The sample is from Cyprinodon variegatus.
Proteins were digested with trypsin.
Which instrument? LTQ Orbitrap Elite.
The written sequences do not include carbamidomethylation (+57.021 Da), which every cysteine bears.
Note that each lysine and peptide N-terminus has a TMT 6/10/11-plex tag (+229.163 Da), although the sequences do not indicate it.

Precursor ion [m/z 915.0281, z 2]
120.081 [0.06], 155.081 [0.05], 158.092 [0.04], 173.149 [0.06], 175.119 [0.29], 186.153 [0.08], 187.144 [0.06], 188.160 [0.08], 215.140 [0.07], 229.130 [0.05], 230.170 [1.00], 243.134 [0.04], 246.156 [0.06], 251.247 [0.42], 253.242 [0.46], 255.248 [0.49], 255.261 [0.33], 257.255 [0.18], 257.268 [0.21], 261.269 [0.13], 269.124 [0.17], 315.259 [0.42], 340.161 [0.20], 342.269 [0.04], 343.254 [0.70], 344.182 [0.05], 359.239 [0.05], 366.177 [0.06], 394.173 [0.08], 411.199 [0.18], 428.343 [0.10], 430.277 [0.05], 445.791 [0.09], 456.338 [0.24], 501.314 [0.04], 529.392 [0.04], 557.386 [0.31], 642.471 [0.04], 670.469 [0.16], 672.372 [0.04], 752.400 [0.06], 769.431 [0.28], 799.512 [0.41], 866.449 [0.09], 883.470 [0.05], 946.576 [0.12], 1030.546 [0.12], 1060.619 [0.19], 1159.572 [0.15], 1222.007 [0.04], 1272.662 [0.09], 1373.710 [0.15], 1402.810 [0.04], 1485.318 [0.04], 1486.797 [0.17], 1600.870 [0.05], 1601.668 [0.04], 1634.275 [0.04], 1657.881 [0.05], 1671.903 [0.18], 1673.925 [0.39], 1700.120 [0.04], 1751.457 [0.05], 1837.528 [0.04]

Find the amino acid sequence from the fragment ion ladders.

Precursor m/z 915.0281 at 2+ works out to 1828.042 Da neutral mass.

y ladder (C-terminus first), start = water + proton (19.018):
y1 175.119: +156.101 = R
y2 246.156: +71.037 = A
y3 359.239: +113.083 = L/I
y4 430.277: +71.038 = A
y5 501.314: +71.037 = A
y7 672.372: +171.058 = possibly G + N
y8 769.431: +97.059 = P
y9 883.470: +114.039 = N
y10 1030.546: +147.076 = F
y11 1159.572: +129.026 = E
y12 1272.662: +113.090 = L/I
y13 1373.710: +101.048 = T
y14 1486.797: +113.087 = L/I
Step from the final y ion to the whole peptide (MH+): 342.25 = L/I with the terminal +229.16

b ladder as read from the N-terminus, with a proton (1.007) as the base:
b1 343.254: +342.247 = L/I with the terminal +229.16
b2 456.338: +113.084 = L/I
b3 557.386: +101.048 = T
b4 670.469: +113.083 = L/I
b5 799.512: +129.043 = E
b6 946.576: +147.064 = F
b7 1060.619: +114.043 = N

From these steps alone: LLTLEFNP<gap 171.058>AALAR. I and L are not distinguished.

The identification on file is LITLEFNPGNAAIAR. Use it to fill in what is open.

- GN: calculated 171.064, observed 171.058
The whole peptide comes to 1828.041 Da, against 1828.042 measured.

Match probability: 99%
Identified fragments:
- 120.081: immonium F
- 155.081: internal-PG
- 158.092: y1-NH3
- 175.119: y1
- 187.144: internal-IT-CO
- 215.140: internal-IT
- 229.130: y2-NH3
- 230.170: intact tag
- 243.134: internal-LE
- 246.156: y2
- 269.124: internal-NPG
- 315.259: a1
- 340.161: internal-PGNA
- 343.254: b1
- 344.182: internal-TLE
- 359.239: y3
- 411.199: internal-PGNAA
- 428.343: a2
- 430.277: y4
- 456.338: b2
- 501.314: y5
- 529.392: a3
- 557.386: b3
- 642.471: a4
- 670.469: b4
- 672.372: y7
- 752.400: y8-NH3
- 769.431: y8
- 799.512: b5
- 866.449: y9-NH3
- 883.470: y9
- 946.576: b6
- 1030.546: y10
- 1060.619: b7
- 1159.572: y11
- 1272.662: y12
- 1373.710: y13
- 1486.797: y14